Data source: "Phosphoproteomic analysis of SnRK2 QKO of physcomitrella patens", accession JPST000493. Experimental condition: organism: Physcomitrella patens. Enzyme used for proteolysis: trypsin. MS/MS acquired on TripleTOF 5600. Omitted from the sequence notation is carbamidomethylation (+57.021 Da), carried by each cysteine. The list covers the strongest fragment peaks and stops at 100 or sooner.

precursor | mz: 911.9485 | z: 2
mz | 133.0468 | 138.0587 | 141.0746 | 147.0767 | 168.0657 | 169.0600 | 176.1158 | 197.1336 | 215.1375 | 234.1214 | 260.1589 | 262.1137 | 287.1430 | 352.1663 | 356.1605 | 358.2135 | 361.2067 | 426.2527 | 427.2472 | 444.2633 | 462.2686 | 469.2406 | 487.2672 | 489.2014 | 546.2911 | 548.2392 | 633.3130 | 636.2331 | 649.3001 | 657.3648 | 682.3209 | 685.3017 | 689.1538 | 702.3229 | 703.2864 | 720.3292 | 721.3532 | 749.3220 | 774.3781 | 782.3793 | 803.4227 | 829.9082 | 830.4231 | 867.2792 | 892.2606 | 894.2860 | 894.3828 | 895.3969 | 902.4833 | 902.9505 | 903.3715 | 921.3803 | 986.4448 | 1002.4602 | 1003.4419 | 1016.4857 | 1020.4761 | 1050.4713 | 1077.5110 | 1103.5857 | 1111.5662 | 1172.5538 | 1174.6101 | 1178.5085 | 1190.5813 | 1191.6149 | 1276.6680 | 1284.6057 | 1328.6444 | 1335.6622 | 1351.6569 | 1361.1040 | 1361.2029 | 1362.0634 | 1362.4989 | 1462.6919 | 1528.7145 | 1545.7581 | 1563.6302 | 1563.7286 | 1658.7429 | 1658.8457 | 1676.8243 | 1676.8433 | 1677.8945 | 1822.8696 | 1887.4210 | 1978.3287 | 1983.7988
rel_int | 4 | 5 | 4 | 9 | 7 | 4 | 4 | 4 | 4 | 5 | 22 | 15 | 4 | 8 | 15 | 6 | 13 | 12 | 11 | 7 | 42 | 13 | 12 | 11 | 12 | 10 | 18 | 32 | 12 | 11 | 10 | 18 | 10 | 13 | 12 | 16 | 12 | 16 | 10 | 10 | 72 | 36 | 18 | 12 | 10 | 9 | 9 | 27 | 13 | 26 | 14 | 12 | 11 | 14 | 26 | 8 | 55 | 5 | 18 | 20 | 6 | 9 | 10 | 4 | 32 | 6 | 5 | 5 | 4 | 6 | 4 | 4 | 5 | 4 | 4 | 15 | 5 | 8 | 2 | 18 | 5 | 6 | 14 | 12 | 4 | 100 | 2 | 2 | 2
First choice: NFTGQTASNVGLSGQTIQ [99%]
Modifications: none; Share of listed intensity explained: 43%; Bonds covered: 12 of 17; Neutral mass: 1821.882 Da; Termini: one end was not made by the enzyme; Order taken from the database: N1-F2, T3-Q5, S8-N9, G14-Q15
Fragment matches:
y8	803.4227
b10	1020.4761
b12	1190.5813
prec-H2O++	902.9505
b10-NH3	1003.4419
y2	260.1589
y11	1103.5857
b11	1077.5110
y6	633.3130
b16	1563.7286
b7	720.3292
b15	1462.6919
b2	262.1137
b17	1676.8243
b10-H2O	1002.4602
y9	902.4833
y3	361.2067
b7-H2O	702.3229
y5	546.2911
b6	649.3001
b5	548.2392
y12	1174.6101
b12-H2O	1172.5538
y1	147.0767
b16-H2O	1545.7581
b17-H2O	1658.8457
a2	234.1214
int TI	215.1375